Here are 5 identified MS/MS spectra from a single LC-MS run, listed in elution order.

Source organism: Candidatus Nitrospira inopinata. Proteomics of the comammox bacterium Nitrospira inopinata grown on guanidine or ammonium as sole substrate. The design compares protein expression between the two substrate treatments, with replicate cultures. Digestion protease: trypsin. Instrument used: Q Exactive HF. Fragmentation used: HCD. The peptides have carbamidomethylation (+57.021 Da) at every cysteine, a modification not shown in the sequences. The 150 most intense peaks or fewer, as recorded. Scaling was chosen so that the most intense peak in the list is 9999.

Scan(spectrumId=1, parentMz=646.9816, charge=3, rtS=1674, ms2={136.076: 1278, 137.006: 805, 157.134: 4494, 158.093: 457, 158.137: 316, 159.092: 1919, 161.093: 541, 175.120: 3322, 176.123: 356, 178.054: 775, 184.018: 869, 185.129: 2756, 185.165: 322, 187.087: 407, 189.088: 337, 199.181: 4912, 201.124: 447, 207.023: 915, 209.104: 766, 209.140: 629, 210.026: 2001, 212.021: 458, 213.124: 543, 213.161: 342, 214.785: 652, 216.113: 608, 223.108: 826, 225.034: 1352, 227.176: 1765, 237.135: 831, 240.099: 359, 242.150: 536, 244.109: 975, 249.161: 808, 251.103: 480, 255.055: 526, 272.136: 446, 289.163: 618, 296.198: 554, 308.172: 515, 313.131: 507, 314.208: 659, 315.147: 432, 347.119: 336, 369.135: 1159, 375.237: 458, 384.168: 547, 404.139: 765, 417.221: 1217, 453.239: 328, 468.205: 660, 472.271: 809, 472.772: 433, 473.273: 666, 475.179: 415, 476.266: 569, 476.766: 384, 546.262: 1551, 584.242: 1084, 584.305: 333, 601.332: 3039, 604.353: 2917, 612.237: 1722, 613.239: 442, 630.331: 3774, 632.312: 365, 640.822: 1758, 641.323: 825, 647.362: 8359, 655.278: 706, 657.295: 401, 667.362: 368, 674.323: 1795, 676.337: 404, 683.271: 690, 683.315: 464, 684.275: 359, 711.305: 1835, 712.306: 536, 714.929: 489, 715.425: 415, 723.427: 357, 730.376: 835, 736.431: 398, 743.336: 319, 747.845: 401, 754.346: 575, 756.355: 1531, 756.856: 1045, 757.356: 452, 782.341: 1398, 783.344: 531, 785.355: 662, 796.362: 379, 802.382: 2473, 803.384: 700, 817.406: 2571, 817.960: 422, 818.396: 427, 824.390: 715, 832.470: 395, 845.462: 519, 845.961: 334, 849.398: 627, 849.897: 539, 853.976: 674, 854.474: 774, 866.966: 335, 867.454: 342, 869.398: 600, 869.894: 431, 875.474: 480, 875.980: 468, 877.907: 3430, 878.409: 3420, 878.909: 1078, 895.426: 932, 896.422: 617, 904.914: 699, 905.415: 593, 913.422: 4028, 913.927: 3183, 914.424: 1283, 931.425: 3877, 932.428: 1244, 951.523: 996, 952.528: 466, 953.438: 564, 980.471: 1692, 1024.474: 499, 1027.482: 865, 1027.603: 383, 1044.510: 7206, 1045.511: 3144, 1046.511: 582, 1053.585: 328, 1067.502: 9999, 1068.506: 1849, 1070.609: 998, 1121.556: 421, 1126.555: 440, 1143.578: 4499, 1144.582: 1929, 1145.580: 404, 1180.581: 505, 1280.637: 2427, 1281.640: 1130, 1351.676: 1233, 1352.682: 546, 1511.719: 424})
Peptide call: IAGWCAHVIEQQEQNR
Chance of being right: 0.99
Runners-up: none close
Calculated monoisotopic mass: 1937.9166 Da
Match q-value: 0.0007
Taxon: Candidatus Nitrospira
Labelled peaks: 1044.51 [y(8)]; 1143.58 [y(9)]; 157.13 [a(2)]; 913.42 [y(15)++]; 931.43 [y(7)]; 877.91 [y(14)++]; 878.41 [y(14)++ 13C]; 175.12 [y(1)]; 913.93 [y(15)++ 13C]; 1045.51 [y(8) 13C]; 185.13 [b(2)]; 802.38 [y(6)]; 1280.64 [y(10)]; 1144.58 [y(9) 13C]; 159.09 [imm(W)]; 674.32 [y(5)]; 640.82 [y(10)++]; 546.26 [y(4)]; 756.36 [y(12)++]; 914.42 [y(15)++ 13C2]; 932.43 [y(7) 13C]; 1351.68 [y(11)]; 417.22 [y(3)]; 369.14 [int. CAH]; 1281.64 [y(10) 13C]; 878.91 [y(14)++ 13C2]; 756.86 [y(12)++ 13C]; 244.11 [int. GW]; 895.43 [b(8)]; 1027.48 [y(8)-NH3]; 237.14 [int. HV]; 641.32 [y(10)++ 13C]; 209.10 [int. AH]; 404.14 [int. GWC]; 803.38 [y(6) 13C]; 904.91 [y(15)-NH3++]; 785.36 [y(6)-NH3]; 468.21 [int. CAHV]; 209.14 [int. HV-CO]; 849.40 [y(13)++]; 289.16 [y(2)]; 896.42 [b(8) 13C]; 216.11 [int. GW-CO]; 869.40 [y(14)-NH3++]; 905.42 [y(15)-NH3++ 13C]; 1046.51 [y(8) 13C2]; 1352.68 [y(11) 13C]; 849.90 [y(13)++ 13C]; 242.15 [b(3)]; 308.17 [int. AHV]; 158.09 [y(1)-NH3]; 757.36 [y(12)++ 13C2]; 272.14 [y(2)-NH3]; 1126.56 [y(9)-NH3]; 315.15 [int. AGW]; 869.89 [y(14)-NH3++ 13C]; 1511.72 [y(12)]; 475.18 [int. AGWC]; 676.34 [y(11)++]; 1145.58 [y(9) 13C2]; 747.85 [y(12)-NH3++]; 657.30 [y(5)-NH3]; 796.36 [b(7)]; 632.31 [y(10)-NH3++]; 176.12 [y(1) 13C]; 213.16 [int. VI]; 347.12 [int. WC]; 185.17 [int. VI-CO]; 158.14 [a(2) 13C]

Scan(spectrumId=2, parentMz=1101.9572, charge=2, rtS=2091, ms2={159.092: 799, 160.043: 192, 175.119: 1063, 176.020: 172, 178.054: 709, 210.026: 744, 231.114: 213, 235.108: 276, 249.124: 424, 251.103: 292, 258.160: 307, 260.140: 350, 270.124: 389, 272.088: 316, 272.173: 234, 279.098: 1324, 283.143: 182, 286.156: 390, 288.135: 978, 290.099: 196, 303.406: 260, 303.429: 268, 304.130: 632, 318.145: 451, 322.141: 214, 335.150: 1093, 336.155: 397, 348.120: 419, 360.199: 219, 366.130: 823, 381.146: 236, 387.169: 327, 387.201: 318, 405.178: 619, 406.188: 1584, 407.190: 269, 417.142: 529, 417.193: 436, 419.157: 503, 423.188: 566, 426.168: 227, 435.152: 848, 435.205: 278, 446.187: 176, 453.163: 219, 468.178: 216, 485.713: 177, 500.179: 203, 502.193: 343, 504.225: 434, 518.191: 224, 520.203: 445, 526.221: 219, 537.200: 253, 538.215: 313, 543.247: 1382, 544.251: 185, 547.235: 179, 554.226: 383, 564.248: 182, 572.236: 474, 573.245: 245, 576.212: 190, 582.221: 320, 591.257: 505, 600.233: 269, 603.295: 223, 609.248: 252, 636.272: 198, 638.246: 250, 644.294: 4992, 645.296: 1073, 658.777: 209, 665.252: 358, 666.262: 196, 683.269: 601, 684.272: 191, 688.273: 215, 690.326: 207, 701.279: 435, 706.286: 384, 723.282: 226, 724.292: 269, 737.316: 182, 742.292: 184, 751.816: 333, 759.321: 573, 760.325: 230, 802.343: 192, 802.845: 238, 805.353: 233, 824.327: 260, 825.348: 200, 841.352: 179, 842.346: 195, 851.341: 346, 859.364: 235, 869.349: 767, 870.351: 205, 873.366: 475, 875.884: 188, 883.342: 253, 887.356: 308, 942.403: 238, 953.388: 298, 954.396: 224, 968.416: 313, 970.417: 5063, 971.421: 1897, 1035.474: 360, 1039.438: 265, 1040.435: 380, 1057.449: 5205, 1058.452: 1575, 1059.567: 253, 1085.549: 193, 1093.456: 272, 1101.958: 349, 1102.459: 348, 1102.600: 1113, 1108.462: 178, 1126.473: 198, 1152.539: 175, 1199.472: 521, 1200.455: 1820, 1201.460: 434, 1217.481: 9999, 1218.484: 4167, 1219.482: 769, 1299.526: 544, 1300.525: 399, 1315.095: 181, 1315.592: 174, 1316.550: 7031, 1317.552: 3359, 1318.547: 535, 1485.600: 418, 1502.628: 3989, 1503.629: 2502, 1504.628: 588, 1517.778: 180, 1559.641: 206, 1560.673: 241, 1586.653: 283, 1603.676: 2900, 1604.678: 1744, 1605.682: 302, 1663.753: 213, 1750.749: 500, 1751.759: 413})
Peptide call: YDSSFTWVCSPNDTHACR
Chance of being right: 0.99
Runners-up: none close
Calculated monoisotopic mass: 2201.8895 Da
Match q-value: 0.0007
Taxon: Candidatus Nitrospira
Labelled peaks: 1217.48 [y(10)]; 1316.55 [y(11)]; 1057.45 [y(9)]; 970.42 [y(8)]; 644.29 [y(5)]; 1218.48 [y(10) 13C]; 1502.63 [y(12)]; 1317.55 [y(11) 13C]; 1603.68 [y(13)]; 1503.63 [y(12) 13C]; 971.42 [y(8) 13C]; 1200.46 [y(10)-NH3]; 1604.68 [y(13) 13C]; 406.19 [y(3)]; 1058.45 [y(9) 13C]; 543.25 [y(4)]; 279.10 [b(2)]; 335.15 [y(2)]; 645.30 [y(5) 13C]; 175.12 [y(1)]; 288.14 [int. TW]; 435.15 [b(4)-H2O]; 366.13 [b(3)]; 159.09 [imm(W)]; 1219.48 [y(10) 13C2]; 869.35 [b(7)-H2O]; 304.13 [int. SSF-H2O]; 683.27 [b(6)-H2O]; 1504.63 [y(12) 13C2]; 759.32 [y(6)]; 423.19 [int. SSFT]; 1299.53 [y(11)-NH3]; 1318.55 [y(11) 13C2]; 1199.47 [y(10)-H2O]; 1750.75 [y(14)]; 873.37 [y(7)]; 572.24 [a(5)]; 318.15 [int. SFT-H2O]; 417.19 [int. FTW-H2O]; 701.28 [b(6)]; 1201.46 [y(10)-NH3 13C]; 249.12 [int. FT]; 348.12 [b(3)-H2O]; 1485.60 [y(12)-NH3]; 1751.76 [y(14) 13C]; 1300.53 [y(11)-NH3 13C]; 336.16 [int. SFT]; 286.16 [int. WV]; 270.12 [int. TW-H2O]; 260.14 [int. TW-CO]; 1101.96 [parent++]; 1102.46 [parent++ 13C]; 751.82 [y(12)++]; 582.22 [b(5)-H2O]; 387.20 [int. TWV]; 272.09 [int. DSS-H2O]; 968.42 [b(8)-H2O]; 887.36 [b(7)]; 258.16 [int. WV-CO]; 1605.68 [y(13) 13C2]; 953.39 [y(8)-NH3]; 251.10 [a(2)]; 1586.65 [y(13)-NH3]; 435.21 [int. FTW]; 235.11 [int. SF]; 407.19 [y(3) 13C]; 600.23 [b(5)]; 1039.44 [y(9)-H2O]; 609.25 [y(10)++]; 573.25 [a(5) 13C]; 802.85 [y(13)++ 13C]; 859.36 [a(7)]; 760.33 [y(6) 13C]; 954.40 [y(8)-NH3 13C]; 453.16 [b(4)]; 526.22 [y(4)-NH3]; 322.14 [int. SSF]; 231.11 [int. FT-H2O]; 658.78 [y(11)++]; 870.35 [b(7)-H2O 13C]; 636.27 [int. PNDTHA]; 290.10 [int. DSS]; 802.34 [y(13)++]; 684.27 [b(6)-H2O 13C]; 875.88 [y(14)++]; 544.25 [y(4) 13C]; 742.29 [y(6)-NH3]; 547.24 [int. TWVC]; 446.19 [int. WVC]

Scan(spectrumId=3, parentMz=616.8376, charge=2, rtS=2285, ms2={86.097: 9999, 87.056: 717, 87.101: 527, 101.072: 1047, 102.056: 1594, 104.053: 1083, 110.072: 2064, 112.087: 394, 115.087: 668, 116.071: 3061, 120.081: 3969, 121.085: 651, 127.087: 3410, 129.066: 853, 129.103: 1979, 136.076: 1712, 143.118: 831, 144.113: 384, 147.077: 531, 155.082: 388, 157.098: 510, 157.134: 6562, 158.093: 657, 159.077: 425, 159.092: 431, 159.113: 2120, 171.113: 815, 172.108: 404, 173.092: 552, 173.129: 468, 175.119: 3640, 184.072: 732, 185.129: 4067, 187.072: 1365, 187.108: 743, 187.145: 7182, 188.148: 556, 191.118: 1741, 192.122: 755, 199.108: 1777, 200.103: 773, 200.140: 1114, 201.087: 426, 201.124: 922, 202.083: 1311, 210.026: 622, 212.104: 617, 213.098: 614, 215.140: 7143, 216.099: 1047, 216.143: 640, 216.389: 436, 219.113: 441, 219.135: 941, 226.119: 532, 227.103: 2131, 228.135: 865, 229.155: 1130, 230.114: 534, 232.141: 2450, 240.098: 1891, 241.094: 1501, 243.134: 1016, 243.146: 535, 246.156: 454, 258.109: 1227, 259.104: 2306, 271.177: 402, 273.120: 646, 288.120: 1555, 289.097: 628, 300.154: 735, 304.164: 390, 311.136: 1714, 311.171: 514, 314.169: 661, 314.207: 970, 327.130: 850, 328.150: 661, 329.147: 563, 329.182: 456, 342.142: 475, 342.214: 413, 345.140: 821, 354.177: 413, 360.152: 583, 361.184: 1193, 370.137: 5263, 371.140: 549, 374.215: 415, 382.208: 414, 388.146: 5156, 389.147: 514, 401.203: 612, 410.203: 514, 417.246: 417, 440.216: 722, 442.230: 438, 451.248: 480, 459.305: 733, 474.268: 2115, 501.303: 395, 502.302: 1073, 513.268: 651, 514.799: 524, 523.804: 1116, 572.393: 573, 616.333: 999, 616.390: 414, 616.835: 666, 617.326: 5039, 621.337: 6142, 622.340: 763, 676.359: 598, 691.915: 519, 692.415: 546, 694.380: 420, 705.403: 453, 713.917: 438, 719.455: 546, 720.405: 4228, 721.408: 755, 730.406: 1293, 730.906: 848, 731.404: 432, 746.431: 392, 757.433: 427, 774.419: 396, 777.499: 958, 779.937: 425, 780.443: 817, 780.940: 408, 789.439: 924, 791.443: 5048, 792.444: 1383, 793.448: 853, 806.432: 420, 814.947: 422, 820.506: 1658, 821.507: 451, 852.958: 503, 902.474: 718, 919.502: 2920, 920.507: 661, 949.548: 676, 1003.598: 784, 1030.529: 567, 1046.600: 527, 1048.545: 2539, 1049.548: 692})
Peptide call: ALEQAVFLEGR
Chance of being right: 0.99
Runners-up: none close
Calculated monoisotopic mass: 1231.6561 Da
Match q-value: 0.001
Taxon: Candidatus Nitrospira
Labelled peaks: 86.10 [imm(L/I)]; 157.13 [a(2)]; 621.34 [y(5)]; 791.44 [y(7)]; 720.41 [y(6)]; 185.13 [b(2)]; 120.08 [imm(F)]; 175.12 [y(1)]; 919.50 [y(8)]; 1048.55 [y(9)]; 232.14 [y(2)]; 474.27 [y(4)]; 311.14 [int. EQA-H2O]; 102.06 [imm(E)]; 792.44 [y(7) 13C]; 361.18 [y(3)]; 101.07 [imm(Q)]; 793.45 [y(7) 13C2]; 622.34 [y(5) 13C]; 721.41 [y(6) 13C]; 300.15 [int. LEG]; 902.47 [y(8)-NH3]; 1049.55 [y(9) 13C]; 616.84 [parent++]; 314.17 [b(3)]; 920.51 [y(8) 13C]; 158.09 [y(1)-NH3]; 121.09 [imm(F) 13C]; 513.27 [b(5)]; 1030.53 [y(9)-H2O]; 329.15 [int. EQA]; 87.10 [imm(L/I) 13C]; 311.17 [y(5)++]; 451.25 [y(8)-H2O++]; 442.23 [b(4)]; 774.42 [y(7)-NH3]; 112.09 [imm(R-NH3)]

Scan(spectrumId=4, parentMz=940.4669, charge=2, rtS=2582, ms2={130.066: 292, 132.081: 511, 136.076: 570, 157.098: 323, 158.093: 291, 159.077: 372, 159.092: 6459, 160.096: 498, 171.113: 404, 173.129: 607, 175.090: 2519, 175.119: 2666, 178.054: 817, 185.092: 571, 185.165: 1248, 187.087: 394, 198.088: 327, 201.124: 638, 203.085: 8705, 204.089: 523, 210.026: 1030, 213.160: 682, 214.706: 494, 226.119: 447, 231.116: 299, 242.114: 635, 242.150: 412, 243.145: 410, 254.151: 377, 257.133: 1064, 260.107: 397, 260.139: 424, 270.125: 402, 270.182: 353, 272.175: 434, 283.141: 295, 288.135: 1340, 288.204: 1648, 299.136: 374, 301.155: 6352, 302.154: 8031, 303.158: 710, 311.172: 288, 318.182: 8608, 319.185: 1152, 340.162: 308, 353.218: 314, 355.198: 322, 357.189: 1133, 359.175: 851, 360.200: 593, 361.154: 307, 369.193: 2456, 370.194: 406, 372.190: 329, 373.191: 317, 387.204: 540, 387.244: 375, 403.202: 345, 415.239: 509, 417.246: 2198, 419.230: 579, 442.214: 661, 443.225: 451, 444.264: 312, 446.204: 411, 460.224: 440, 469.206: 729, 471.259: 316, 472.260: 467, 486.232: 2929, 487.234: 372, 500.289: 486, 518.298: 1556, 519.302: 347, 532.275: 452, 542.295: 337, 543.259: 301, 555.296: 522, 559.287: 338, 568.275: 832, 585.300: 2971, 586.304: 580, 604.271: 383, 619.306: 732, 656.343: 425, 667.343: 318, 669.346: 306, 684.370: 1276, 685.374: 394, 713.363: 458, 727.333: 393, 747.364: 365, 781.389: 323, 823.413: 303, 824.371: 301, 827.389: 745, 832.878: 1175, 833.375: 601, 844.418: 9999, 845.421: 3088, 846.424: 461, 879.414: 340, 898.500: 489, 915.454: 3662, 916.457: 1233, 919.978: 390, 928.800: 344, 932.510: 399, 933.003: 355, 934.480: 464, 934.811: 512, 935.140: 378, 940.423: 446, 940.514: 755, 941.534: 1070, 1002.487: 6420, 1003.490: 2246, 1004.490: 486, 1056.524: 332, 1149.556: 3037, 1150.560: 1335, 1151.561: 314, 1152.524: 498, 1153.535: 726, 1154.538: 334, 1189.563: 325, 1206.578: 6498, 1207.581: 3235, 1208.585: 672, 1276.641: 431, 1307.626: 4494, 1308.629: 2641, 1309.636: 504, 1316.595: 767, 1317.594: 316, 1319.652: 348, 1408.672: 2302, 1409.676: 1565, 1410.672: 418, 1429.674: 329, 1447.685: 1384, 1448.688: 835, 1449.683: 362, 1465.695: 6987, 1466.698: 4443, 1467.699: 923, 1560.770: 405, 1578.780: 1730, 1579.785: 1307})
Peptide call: AMVIGTTGFSAPQSDELR
Chance of being right: 0.99
Runners-up: none close
Calculated monoisotopic mass: 1878.9146 Da
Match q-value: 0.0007
Taxon: Candidatus Nitrospira
Labelled peaks: 844.42 [y(7)]; 203.09 [b(2)]; 302.15 [b(3)]; 1465.70 [y(14)]; 1206.58 [y(11)]; 1002.49 [y(9)]; 1307.63 [y(12)]; 1466.70 [y(14) 13C]; 915.45 [y(8)]; 1207.58 [y(11) 13C]; 845.42 [y(7) 13C]; 1149.56 [y(10)]; 175.12 [y(1)]; 1308.63 [y(12) 13C]; 175.09 [a(2)]; 1408.67 [y(13)]; 1003.49 [y(9) 13C]; 417.25 [y(3)]; 1578.78 [y(15)]; 288.20 [y(2)]; 1409.68 [y(13) 13C]; 1447.69 [y(14)-H2O]; 1150.56 [y(10) 13C]; 1579.79 [y(15) 13C]; 185.17 [int. VI-CO]; 916.46 [y(8) 13C]; 1467.70 [y(14) 13C2]; 1448.69 [y(14)-H2O 13C]; 827.39 [y(7)-NH3]; 619.31 [y(5)]; 303.16 [b(3) 13C]; 213.16 [int. VI]; 1208.59 [y(11) 13C2]; 204.09 [b(2) 13C]; 555.30 [b(6)-H2O]; 415.24 [b(4)]; 1309.64 [y(12) 13C2]; 1004.49 [y(9) 13C2]; 472.26 [b(5)]; 846.42 [y(7) 13C2]; 713.36 [b(8)-H2O]; 532.28 [y(4)]; 226.12 [int. PQ]; 656.34 [b(7)-H2O]; 1410.67 [y(13) 13C2]; 1560.77 [y(15)-H2O]; 171.11 [int. IG]; 387.24 [a(4)]; 159.08 [int. GT]; 747.36 [y(6)]; 1449.68 [y(14)-H2O 13C2]; 270.18 [int. VIG]; 1151.56 [y(10) 13C2]; 444.26 [a(5)]; 231.12 [int. MV]; 158.09 [y(1)-NH3]

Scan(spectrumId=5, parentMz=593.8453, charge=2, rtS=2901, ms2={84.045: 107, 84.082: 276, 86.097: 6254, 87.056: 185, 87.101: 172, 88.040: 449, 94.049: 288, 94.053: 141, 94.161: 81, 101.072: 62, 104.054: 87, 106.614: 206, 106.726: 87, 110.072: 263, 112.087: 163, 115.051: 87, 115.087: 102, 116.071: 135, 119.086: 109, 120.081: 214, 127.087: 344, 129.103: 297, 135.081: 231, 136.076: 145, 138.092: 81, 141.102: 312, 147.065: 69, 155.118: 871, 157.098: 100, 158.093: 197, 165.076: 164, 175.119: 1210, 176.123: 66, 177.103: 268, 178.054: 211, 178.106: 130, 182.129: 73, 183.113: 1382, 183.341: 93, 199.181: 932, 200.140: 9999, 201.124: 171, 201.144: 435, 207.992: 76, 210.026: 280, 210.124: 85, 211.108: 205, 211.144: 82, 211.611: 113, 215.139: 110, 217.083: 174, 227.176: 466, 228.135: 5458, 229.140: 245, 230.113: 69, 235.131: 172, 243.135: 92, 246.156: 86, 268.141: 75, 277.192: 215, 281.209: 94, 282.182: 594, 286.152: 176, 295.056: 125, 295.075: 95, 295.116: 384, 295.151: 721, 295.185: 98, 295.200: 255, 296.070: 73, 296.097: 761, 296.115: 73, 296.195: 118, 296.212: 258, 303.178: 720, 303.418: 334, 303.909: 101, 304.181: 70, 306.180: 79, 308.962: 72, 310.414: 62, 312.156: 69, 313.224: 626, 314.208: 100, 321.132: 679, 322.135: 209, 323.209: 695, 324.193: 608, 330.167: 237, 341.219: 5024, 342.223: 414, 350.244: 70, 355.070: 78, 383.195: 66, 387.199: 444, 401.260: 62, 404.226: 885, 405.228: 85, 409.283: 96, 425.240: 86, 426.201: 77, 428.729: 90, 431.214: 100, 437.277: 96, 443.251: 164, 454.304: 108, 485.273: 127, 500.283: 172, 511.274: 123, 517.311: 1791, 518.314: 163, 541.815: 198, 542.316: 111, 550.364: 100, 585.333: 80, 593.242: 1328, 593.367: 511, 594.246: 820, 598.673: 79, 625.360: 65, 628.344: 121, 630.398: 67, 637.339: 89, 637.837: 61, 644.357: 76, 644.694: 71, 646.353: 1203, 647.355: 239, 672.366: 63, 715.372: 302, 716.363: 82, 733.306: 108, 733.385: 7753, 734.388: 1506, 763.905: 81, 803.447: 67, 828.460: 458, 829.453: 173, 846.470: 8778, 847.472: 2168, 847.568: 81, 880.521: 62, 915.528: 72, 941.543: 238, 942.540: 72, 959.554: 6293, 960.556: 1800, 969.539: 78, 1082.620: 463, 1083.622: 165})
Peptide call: NLLLSELTGAR
Chance of being right: 0.99
Runners-up: none close
Calculated monoisotopic mass: 1185.6717 Da
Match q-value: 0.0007
Taxon: Candidatus Nitrospira
Labelled peaks: 200.14 [a(2)]; 846.47 [y(8)]; 733.39 [y(7)]; 959.55 [y(9)]; 86.10 [imm(L/I)]; 228.14 [b(2)]; 341.22 [b(3)]; 847.47 [y(8) 13C]; 960.56 [y(9) 13C]; 517.31 [y(5)]; 734.39 [y(7) 13C]; 183.11 [int. LS-H2O]; 175.12 [y(1)]; 646.35 [y(6)]; 199.18 [int. LL-CO]; 404.23 [y(4)]; 303.18 [y(3)]; 323.21 [b(3)-H2O]; 313.22 [a(3)]; 324.19 [b(3)-NH3]; 227.18 [int. LL]; 828.46 [y(8)-H2O]; 387.20 [y(4)-NH3]; 201.14 [a(2) 13C]; 342.22 [b(3) 13C]; 715.37 [y(7)-H2O]; 229.14 [b(2) 13C]; 647.36 [y(6) 13C]; 330.17 [int. LSE]; 211.11 [b(2)-NH3]; 158.09 [y(1)-NH3]; 87.06 [a(1)]; 286.15 [y(3)-NH3]; 217.08 [int. SE]; 500.28 [y(5)-NH3]; 87.10 [imm(L/I) 13C]; 201.12 [int. LS]; 443.25 [int. LLSE]; 112.09 [imm(R-NH3)]; 518.31 [y(5) 13C]; 628.34 [y(6)-H2O]; 296.20 [int. LLS-H2O]; 215.14 [int. LT]; 454.30 [b(4)]; 84.05 [imm(E-H2O)]; 431.21 [int. SELT]; 314.21 [int. LLS]; 437.28 [b(4)-NH3]; 243.14 [int. EL]; 246.16 [y(2)]; 405.23 [y(4) 13C]; 210.12 [b(2)-H2O]; 716.36 [y(7)-NH3]; 585.33 [parent-NH3++]; 304.18 [y(3) 13C]; 312.16 [int. LSE-H2O]; 230.11 [int. TGA]; 176.12 [y(1) 13C]